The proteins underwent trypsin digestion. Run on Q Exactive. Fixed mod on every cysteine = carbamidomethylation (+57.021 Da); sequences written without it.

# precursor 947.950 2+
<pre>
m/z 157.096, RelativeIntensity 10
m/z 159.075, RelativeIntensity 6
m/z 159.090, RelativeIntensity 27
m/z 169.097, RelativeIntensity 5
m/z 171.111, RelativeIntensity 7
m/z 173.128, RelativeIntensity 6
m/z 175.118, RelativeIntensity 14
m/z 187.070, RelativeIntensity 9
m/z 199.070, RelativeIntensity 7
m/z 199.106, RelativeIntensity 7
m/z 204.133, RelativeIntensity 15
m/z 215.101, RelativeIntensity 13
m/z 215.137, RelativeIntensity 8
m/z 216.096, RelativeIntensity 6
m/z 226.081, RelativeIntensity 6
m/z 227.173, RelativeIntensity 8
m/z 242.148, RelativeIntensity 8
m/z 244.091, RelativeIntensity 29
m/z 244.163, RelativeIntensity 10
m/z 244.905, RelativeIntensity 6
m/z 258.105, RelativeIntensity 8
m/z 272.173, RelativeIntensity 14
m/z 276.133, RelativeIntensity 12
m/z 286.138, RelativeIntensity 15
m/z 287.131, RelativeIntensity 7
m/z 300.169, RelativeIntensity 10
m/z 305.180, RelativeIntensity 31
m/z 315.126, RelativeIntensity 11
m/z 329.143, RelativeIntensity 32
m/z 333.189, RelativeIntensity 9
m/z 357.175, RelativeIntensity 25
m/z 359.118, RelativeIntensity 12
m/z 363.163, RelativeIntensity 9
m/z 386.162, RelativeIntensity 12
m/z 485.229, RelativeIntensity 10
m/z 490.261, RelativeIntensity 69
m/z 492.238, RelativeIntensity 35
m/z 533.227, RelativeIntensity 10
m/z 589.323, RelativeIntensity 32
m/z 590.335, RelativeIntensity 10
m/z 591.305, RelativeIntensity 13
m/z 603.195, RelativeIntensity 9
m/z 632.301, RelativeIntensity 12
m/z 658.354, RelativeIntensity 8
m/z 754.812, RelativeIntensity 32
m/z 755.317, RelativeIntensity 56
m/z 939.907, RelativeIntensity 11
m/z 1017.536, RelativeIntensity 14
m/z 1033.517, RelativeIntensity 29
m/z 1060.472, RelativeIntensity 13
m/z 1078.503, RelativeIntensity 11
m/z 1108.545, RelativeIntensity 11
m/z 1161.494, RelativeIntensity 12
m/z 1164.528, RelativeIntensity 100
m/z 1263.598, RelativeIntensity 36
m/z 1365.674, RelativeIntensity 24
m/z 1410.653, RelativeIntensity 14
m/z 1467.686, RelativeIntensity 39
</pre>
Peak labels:
y2	204.133
y3	305.180
y5	490.261
y6	589.323
y11	1164.528
y12	1263.598
y13	1410.653
y14	1467.686
b3	242.148
b4	357.175
b6	485.229
b7	632.301
y10-NH3	1060.472
b12-NH3	1161.494
internal VG	157.096
internal TG	159.075
internal AV	171.111
internal DA	187.070
internal VD	215.101
internal DAG	244.091
internal AGF	276.133
internal AVD	286.138
internal GQT	287.131
Candidates:
- AAVDAGFVSNDMQVGQTGK (prob. 0.99)
Bonds covered: 10 of 18 | Neutral mass: 1893.885 Da